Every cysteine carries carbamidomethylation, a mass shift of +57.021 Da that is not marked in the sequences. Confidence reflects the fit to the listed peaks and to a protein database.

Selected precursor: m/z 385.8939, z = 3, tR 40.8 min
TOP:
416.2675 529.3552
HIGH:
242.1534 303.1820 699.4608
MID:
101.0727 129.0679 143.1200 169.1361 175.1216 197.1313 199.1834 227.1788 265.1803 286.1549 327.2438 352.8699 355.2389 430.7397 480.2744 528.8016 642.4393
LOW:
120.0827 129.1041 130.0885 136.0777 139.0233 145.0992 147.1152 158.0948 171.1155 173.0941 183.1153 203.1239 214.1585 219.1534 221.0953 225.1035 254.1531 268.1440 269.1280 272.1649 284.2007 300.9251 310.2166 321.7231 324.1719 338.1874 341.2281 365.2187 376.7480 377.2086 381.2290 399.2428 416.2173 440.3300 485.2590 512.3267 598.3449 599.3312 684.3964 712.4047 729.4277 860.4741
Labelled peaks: 175.12: y1 +R, 729.43: y6, 365.22: y6 2+, 860.47: y7 +M, 430.74: y7 2+, 480.27: y8 2+ +V, 528.80: y9 2+ +P, 352.87: y9 3+, 197.13: b2 +VP, 158.09: y1-NH3, 712.40: y6-NH3, 169.14: a2
Possible identities: {"VPVMAMVRPR": "99%"}
Mods: none
Theoretical neutral mass: 1154.6416 Da
Error: +15.7 ppm
Intensity explained: 20%
Bonds covered: 5 of 9
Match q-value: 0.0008
Organism: Brochothrix thermosphacta
Residues the ladder does not order: A5-P9

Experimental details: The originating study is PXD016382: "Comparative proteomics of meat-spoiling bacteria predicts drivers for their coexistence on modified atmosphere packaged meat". The digestion used trypsin. Note that the data were acquired on Q Exactive HF-X with HCD fragmentation.